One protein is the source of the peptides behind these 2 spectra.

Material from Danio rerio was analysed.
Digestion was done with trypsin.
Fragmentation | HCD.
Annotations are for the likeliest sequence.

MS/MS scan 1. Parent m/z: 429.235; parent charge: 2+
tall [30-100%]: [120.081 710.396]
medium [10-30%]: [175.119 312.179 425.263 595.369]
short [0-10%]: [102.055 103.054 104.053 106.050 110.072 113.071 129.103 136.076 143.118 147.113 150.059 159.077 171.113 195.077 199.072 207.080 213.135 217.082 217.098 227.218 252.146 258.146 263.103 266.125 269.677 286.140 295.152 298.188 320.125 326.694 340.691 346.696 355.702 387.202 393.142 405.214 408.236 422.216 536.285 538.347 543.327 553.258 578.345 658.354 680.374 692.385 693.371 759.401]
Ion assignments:
y1	175.119
y2	312.179
y3	425.263
y4	538.347
y4^2+	269.677
y5	595.369
y5^2+	298.188
y6	710.396
y6^2+	355.702
b2	263.103
b3	320.125
y2-NH3	295.152
y3-NH3	408.236
y5-NH3	578.345
y6-NH3	693.371
internal GL-CO	143.118
internal GL	171.113
internal N[+0.9840]GL	286.140
H immonium	110.072
F immonium	120.081
Possible identities: {"FN[+0.9840]GLIHR": "secure"}

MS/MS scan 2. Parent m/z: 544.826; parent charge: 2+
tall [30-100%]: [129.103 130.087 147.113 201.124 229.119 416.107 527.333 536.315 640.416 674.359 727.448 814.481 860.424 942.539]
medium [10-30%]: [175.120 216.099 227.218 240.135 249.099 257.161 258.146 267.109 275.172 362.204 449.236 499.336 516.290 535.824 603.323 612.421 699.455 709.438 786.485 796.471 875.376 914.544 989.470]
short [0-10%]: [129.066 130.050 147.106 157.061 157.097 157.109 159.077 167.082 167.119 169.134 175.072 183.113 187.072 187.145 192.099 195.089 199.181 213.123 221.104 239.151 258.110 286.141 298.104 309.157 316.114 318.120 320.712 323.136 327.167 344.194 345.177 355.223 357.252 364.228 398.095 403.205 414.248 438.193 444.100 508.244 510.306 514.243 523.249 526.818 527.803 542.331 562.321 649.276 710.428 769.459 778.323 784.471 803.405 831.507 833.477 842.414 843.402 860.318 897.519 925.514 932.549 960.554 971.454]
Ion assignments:
y1	147.113
y2	275.172
y3	362.204
y4	449.236
y5	562.321
y8	833.477
y9	932.549
b4	414.248
b5	527.333
b6	640.416
b6^2+	320.712
b7	727.448
b7^2+	364.228
b8	814.481
b9	942.539
y1-H2O	129.103
y1-NH3	130.087
y2-H2O	257.161
y2-NH3	258.146
y3-H2O	344.194
y3-NH3	345.177
b2-NH3	239.151
b5-NH3	510.306
b7-H2O	709.438
b7-NH3	710.428
b7-H2O^2+	355.223
b8-H2O	796.471
b9-NH3	925.514
a5	499.336
a6	612.421
a7	699.455
a8	786.485
a9	914.544
prec-H2O^2+	535.824
prec-NH3^2+	536.315
internal SS-H2O	157.061
internal SA	159.077
internal SS	175.072
internal LS-H2O	183.113
internal LS	201.124
internal SQ	216.099
Possible identities: {"RVSAILSSQK": "secure"}

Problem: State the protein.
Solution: Large ribosomal subunit protein eL28 (rpl28, A0A286YBP4).

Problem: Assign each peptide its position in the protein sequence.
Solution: FNGLIHR (54-60), RVSAILSSQK (127-136).

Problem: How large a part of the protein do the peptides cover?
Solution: That is 17 of 151 residues, so 11%.